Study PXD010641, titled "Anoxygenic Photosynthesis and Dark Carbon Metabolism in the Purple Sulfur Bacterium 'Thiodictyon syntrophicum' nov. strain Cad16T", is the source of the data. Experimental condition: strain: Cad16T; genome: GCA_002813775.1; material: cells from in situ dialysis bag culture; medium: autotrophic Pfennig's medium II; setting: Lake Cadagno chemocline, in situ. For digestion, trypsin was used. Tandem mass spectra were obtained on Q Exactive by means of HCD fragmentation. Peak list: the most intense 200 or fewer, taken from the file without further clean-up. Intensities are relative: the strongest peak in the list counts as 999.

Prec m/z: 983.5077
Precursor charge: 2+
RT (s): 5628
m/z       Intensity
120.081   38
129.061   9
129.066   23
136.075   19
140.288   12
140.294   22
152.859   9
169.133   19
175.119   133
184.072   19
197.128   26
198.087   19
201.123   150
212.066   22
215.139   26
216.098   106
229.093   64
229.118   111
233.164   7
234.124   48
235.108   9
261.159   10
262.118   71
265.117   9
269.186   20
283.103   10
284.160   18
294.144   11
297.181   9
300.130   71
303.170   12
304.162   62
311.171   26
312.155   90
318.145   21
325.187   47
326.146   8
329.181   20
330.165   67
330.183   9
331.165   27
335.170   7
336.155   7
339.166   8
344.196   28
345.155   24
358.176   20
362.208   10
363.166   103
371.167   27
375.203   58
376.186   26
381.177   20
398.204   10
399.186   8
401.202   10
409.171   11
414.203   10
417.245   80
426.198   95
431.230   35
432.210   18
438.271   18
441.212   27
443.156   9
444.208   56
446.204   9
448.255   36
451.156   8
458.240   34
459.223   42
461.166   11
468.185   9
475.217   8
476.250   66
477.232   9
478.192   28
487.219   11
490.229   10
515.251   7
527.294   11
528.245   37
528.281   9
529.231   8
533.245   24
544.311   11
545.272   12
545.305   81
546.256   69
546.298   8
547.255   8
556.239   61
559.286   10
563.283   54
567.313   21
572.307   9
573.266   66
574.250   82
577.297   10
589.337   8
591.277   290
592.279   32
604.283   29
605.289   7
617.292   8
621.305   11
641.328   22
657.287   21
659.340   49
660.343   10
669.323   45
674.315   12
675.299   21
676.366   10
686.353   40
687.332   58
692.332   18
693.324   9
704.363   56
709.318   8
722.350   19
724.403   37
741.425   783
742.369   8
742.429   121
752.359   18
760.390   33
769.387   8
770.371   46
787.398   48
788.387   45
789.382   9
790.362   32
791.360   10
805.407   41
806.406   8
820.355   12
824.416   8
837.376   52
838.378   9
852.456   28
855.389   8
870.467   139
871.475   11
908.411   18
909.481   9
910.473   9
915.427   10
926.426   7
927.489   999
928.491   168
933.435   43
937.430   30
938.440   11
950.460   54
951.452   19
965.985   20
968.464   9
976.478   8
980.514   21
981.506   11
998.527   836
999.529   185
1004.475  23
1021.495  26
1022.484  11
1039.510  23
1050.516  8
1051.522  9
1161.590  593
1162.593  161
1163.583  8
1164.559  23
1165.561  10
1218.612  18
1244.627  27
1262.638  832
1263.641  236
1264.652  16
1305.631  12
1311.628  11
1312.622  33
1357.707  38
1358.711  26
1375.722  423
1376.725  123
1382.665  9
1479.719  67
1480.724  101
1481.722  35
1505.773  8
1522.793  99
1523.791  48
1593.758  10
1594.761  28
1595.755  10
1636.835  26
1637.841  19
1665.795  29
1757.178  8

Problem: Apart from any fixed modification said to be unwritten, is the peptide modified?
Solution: No, none.

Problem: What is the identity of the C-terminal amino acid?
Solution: R, arginine.

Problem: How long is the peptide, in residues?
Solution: Residue count: 17.

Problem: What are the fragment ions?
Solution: y1 +R at 175.119, y2 +E at 304.162, y3 +L at 417.245, y4 +Q at 545.305, y6 +PV at 741.425, y7 +E at 870.467, y8 +G at 927.489, y9 +A at 998.527, y10 +Y at 1161.590, y11 +T at 1262.638, y12 +L at 1375.722, y13 +F at 1522.793, y14 +N at 1636.835, b2 +DL at 229.118, b3 +T at 330.165, b4 +N at 444.208, b5 +F at 591.277, b6 +L at 704.363, b7 +T at 805.407, b8 +Y at 968.464, b9 +A at 1039.510, y4-H2O at 527.294, y4-NH3 at 528.281, y6-NH3 at 724.403, y7-H2O at 852.456, y8-H2O at 909.481, y9-H2O at 980.514, y11-H2O at 1244.627, y12-H2O at 1357.707, y13-NH3 at 1505.773, b3-H2O at 312.155, b4-H2O at 426.198, b5-H2O at 573.266, b5-NH3 at 574.250, b6-H2O at 686.353, b6-NH3 at 687.332, b7-H2O at 787.398, b7-NH3 at 788.387, b8-H2O at 950.460, b8-NH3 at 951.452, b9-H2O at 1021.495, b9-NH3 at 1022.484, a2 at 201.123, a5 at 563.283, a6 at 676.366, int AG at 129.066, int PV-CO at 169.133, int PV at 197.128, int TN-H2O at 198.087, int LT at 215.139, int TN at 216.098, int FL-CO at 233.164, int NF-CO at 234.124, int YA at 235.108, int FL at 261.159, int NF at 262.118, int TY at 265.117, int LTN-H2O at 311.171, int TYA-H2O at 318.145, int PVQ at 325.187, int LTN at 329.181, int TYA at 336.155, int FLT-H2O at 344.196, int TNF-H2O at 345.155, int FLT at 362.208, int TNF at 363.166, int NFL at 375.203, int PVQL at 438.271, int LTNF at 476.250, int PVQLE at 567.313, imm(F) at 120.081, imm(Y) at 136.075, int LTN isotope at 330.183, b3 isotope at 331.165, b5 isotope at 592.279, y6 isotope at 742.429, b7 isotope at 806.406, y7 isotope at 871.475, y8 isotope at 928.491, y9 isotope at 999.529, y10 isotope at 1162.593, y11 isotope at 1263.641, y11 2nd isotope at 1264.652, y12-H2O isotope at 1358.711, y12 isotope at 1376.725, y13 isotope at 1523.791, y14 isotope at 1637.841

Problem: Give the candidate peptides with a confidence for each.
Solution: DLTNFLTYAGEPVQLER
Assignment confidence: highly likely, 90%

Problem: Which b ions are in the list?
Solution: b2, b3, b4, b5, b6, b7, b8 and b9.